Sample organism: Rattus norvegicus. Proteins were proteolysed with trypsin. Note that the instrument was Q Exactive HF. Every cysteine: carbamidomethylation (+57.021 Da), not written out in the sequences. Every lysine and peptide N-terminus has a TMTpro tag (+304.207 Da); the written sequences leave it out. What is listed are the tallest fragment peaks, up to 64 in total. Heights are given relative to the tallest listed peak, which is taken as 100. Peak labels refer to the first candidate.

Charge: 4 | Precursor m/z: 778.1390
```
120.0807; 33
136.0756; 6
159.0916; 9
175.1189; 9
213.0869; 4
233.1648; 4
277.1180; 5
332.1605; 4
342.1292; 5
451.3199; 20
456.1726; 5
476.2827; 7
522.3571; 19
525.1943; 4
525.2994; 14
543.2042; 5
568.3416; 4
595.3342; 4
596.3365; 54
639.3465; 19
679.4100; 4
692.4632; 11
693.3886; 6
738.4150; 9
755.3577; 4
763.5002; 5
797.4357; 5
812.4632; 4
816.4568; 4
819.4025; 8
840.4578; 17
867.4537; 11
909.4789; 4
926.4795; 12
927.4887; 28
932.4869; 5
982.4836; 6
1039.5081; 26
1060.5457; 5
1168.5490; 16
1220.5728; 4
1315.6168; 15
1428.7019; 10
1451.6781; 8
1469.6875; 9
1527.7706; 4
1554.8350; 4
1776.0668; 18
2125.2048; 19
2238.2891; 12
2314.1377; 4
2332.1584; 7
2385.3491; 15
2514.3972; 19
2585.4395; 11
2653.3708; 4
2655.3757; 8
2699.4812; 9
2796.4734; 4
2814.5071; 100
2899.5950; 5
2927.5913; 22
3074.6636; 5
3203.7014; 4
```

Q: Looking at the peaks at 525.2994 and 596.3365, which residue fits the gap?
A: gap=71.0371; residue=alanine (A); residue mass=71.0371

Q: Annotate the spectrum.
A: b3 = 596.34; imm. F = 120.08; b6 = 927.49; y9 = 1039.51; y5 = 639.35; b5 = 840.46; y10 = 1168.55; y11 = 1315.62; b2 = 525.30; y7 = 867.45; y12 = 1428.70; y6 = 738.42; y1 = 175.12; b11 = 1469.69; b11-H2O = 1451.68; y4 = 476.28; imm. Y = 136.08; y8 = 982.48; b4 = 693.39; int. PDE = 342.13; int. PDENS = 543.20; int. PDEN = 456.17; int. FE = 277.12; b6-H2O = 909.48; y13 = 1527.77; a5 = 812.46; a3 = 568.34; int. PD = 213.09; int. YAP = 332.16

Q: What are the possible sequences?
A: GYAPFSPDENSLVLFEGDEVYSTIR (confidence 0.99)

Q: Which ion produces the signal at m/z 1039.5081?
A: m/z 1039.5081 is labelled y9, which refers to the last 9 residues (GDEVYSTIR), charge 1+.